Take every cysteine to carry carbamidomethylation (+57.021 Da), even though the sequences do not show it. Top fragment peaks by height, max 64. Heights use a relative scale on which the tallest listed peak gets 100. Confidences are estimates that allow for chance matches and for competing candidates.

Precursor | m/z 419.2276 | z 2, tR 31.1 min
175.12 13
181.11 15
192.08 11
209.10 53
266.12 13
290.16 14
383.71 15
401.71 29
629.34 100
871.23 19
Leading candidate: AHGIHFR
Match probability: 98%
Calculated monoisotopic mass: 836.4406 Da; Mass error: +0.1 ppm; Explained intensity: 74%; Bonds covered: 4 of 6; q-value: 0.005; Measured neutral mass: 836.441 Da
Explained peaks:
m/z 175.12: y1
m/z 629.34: y5
m/z 383.71: y6 2+
m/z 209.10: b2
m/z 266.12: b3
m/z 181.11: a2

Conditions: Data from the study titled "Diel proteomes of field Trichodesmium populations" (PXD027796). Conditions of this sample: organism: Trichodesmium; material: colonies of mixed morphology; setting: open ocean surface, subtropical Atlantic; extract: SDS protein extract, tryptic digest. Cleavage enzyme: trypsin. MS instrument: Q Exactive HF.